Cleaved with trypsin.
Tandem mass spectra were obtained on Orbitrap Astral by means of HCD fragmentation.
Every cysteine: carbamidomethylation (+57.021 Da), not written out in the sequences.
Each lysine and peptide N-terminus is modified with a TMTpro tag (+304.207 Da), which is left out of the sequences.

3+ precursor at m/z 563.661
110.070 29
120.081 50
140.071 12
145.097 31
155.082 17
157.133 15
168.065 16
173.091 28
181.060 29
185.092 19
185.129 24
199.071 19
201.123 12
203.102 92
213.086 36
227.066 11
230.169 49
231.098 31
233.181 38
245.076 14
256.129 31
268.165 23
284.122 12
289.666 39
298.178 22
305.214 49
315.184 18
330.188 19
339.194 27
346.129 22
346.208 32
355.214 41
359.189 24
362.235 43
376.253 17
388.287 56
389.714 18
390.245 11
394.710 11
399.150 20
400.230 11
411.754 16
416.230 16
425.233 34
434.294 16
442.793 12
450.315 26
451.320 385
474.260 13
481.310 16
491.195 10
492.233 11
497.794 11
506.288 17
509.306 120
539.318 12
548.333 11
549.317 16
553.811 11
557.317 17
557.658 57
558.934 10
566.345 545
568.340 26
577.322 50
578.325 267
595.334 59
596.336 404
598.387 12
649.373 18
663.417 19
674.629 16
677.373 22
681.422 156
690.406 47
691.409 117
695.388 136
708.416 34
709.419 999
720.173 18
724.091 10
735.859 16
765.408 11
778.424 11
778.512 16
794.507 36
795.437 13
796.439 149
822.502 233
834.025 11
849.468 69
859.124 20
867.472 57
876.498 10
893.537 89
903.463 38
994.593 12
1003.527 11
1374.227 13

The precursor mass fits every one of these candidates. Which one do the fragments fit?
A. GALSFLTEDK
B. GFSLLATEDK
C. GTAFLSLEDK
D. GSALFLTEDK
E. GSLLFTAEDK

Answer: B
Per candidate, the matched b and y ions number 7 for A, 12 for B, 6 for C, 7 for D and 7 for E.

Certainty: 99%
Labelled peaks: 451.320: y1, 566.345: y2, 695.388: y3, 796.439: y4, 867.472: y5, 362.235: b1, 509.306: b2, 596.336: b3, 709.419: b4, 822.502: b5, 893.537: b6, 994.593: b7, 434.294: y1-NH3, 548.333: y2-H2O, 549.317: y2-NH3, 677.373: y3-H2O, 339.194: y3-H2O^2+, 778.424: y4-H2O, 389.714: y4-H2O^2+, 849.468: y5-H2O, 425.233: y5-H2O^2+, 578.325: b3-H2O, 691.409: b4-H2O, 481.310: a2, 568.340: a3, 681.422: a4, 794.507: a5, 557.658: prec-H2O^3+, 145.097: int. AT-CO, 155.082: int. AT-H2O, 157.133: int. LA-CO, 173.091: int. AT, 185.129: int. LA, 201.123: int. SL, 203.102: int. TE-CO, 213.086: int. TE-H2O, 227.066: int. ED-H2O, 231.098: int. TE, 245.076: int. ED, 120.081: imm(F), 305.214: whole tag